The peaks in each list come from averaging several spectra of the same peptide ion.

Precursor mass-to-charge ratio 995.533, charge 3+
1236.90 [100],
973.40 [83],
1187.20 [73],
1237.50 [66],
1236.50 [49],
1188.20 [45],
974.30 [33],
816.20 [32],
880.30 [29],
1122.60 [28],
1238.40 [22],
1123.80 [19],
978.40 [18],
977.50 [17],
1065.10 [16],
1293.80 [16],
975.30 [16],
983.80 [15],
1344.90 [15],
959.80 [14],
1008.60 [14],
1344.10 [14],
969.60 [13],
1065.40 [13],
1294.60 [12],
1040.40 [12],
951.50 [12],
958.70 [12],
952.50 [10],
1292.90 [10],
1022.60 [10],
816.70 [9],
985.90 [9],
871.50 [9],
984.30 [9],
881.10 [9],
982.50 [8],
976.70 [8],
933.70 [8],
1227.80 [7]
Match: LGQTLVEDIAWQGSQLTVQDLAAFRPK
Confidence in the match: good
Modified residues: none
Monoisotopic mass: 2983.5767 Da
Protein match: Glutathione hydrolase 5 proenzyme (Ggt5, Q9QWE9)
Order taken from the database: L1-Q3, T4-L5, G13-K27
Labelled peaks:
816.20  y15(2+)
880.30  y16(2+)
973.40  y17(2+)
1008.60  y18(2+)
1065.10  y19(2+)
1122.60  y20(2+)
1187.20  y21(2+)
1236.90  y22(2+)
1344.10  y24(2+)
969.60  b9
1040.40  b10
951.50  b9-H2O
1022.60  b10-H2O

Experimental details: This sample is of Rattus norvegicus origin. Spectra were acquired by CID fragmentation. Low-resolution MS/MS; allow 0.5 m/z on fragment masses.